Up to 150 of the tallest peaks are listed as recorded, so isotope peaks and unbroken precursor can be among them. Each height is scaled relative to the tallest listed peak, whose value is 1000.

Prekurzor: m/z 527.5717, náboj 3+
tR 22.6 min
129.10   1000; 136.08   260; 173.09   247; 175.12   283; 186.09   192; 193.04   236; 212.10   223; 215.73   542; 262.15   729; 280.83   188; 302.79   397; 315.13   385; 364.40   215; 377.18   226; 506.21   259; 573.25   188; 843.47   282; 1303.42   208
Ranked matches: {"NPNVGNNDHLEDSR": "90%"}
Modified residues: none
Molecular formula: C62H97N23O26
Precursor mass error: -2.7 ppm
Bonds covered: 4 of 13
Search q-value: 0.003
Peptide ends: one end was not made by the enzyme
Order not fixed by the main ion series: N1-P2, N3-E11
Ions assigned:
y1 175.12
y2 262.15
y3 377.18
b2 212.10

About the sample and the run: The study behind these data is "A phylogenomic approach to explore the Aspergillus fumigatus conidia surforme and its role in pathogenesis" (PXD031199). Sample details: material: conidial surface peptides (trypsin shaving); medium: potato dextrose agar. The peptides result from digestion with trypsin. For these measurements the instrument was Q Exactive HF.